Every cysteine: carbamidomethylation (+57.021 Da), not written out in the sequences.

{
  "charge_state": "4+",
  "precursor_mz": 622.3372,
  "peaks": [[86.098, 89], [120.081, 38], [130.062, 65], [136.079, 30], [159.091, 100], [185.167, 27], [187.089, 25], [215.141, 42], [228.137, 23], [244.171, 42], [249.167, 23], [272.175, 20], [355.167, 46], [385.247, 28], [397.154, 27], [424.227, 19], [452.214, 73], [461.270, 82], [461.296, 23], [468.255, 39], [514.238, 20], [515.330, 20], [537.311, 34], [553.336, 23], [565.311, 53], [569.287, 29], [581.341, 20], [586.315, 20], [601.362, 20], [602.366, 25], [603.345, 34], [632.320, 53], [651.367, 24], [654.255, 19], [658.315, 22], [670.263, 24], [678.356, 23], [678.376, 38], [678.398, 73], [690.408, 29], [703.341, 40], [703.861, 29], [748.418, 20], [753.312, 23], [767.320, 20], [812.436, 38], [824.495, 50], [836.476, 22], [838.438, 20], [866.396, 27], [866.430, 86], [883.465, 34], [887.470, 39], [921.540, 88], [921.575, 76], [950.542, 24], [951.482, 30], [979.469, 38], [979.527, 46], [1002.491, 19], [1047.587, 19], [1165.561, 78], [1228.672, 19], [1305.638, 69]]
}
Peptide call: LVEQHGSDIWWTLPPEQLLPK
Reliability: 0.90
Mods: none; Precursor error: +7.7 ppm; Intensity explained: 30%; Bonds covered: 5 of 20; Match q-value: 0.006; Species: Homo sapiens; Observed mass: 2485.320 Da; Stretches of unproven order: L1-D8, W11-L13, P15-K21
Peak assignments: 86.098 [imm L/I], 159.091 [imm W], 185.167 [a(2)], 452.214 [internal-PPEQ], 461.270 [y(8)^2], 678.376 [internal-PPEQLL], 824.495 [y(7)], 866.396 [b(8)], 921.540 [y(8)], 951.482 [a(9)], 979.469 [b(9)], 1165.561 [b(10)]

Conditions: Biological source: Homo sapiens. Proteins were digested with trypsin. The peptides were measured on TripleTOF 5600.